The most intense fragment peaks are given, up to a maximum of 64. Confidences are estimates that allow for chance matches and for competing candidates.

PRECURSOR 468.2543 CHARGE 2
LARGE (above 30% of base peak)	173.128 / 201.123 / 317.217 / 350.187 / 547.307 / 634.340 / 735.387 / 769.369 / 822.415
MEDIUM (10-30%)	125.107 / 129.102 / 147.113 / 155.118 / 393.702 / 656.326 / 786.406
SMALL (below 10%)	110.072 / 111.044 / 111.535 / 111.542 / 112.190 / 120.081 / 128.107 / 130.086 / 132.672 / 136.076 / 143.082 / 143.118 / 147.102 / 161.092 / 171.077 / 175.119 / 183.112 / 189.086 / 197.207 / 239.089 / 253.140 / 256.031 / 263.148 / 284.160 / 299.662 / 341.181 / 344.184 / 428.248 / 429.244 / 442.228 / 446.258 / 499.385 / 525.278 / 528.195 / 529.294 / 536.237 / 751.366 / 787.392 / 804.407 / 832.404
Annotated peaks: {"129.102": "y1-18", "130.086": "y1-17", "147.113": "y1", "161.092": "internal-ST-28", "171.077": "internal-ST-18", "173.128": "a2", "183.112": "b2-18", "189.086": "internal-ST", "201.123": "b2", "284.160": "b3-18", "317.217": "y3", "428.248": "y4-18", "446.258": "y4", "529.294": "y5-18", "547.307": "y5", "634.340": "y6", "735.387": "y7", "804.407": "y8-18", "822.415": "y8"}
Top hit: LSTSTEGLK, probability 99%
Mods: none | Elemental formula: C39H70N10O16 | Calculated monoisotopic mass: 934.4971 Da | Share of listed intensity explained: 62% | Backbone bonds with an ion: 7 of 8 | Taxon: Homo sapiens | Order not fixed by the main ion series: G7-L8

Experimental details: Sample origin: Homo sapiens. Frag. method: HCD.